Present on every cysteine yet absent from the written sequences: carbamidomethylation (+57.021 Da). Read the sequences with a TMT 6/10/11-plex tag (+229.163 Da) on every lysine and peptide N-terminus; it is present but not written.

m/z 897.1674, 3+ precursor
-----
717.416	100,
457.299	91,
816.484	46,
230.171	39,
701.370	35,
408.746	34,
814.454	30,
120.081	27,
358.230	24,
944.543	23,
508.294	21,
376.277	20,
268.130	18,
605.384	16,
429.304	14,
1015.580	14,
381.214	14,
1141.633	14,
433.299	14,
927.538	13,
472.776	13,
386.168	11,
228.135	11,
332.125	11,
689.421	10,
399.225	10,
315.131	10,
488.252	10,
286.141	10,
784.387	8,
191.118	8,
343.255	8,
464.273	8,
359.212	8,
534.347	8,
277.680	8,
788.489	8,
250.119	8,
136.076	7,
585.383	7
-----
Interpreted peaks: 230.171 (cleaved tag); 701.370 (b5); 814.454 (b6); 376.277 (y1); 605.384 (y4); 1141.633 (b9); 433.299 (y2); 927.538 (b7); 534.347 (y3)
Potential peptides:
1) DLGADIIVDMATLTGAQGIATGK (strong, 90%)
Mods: only the fixed ones | Chemical formula: C111[13C]8H203N27[15N]2O38S | Calculated monoisotopic mass: 2688.4774 Da | Explained intensity: 24% | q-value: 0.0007 | From protein: Aminopeptidase-like 1 (Npepl1, A0A8I5Y6D5) | Protein's organism: Rattus norvegicus | Neutral mass: 2688.480 Da

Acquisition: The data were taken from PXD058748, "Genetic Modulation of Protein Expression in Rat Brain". The sample was prepared from Rattus norvegicus. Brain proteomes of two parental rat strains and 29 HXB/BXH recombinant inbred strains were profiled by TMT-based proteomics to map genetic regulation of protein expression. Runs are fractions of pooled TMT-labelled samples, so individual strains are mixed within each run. Peptides were produced with trypsin as the protease. Peptides were fragmented with HCD and the spectra were recorded on Orbitrap Fusion.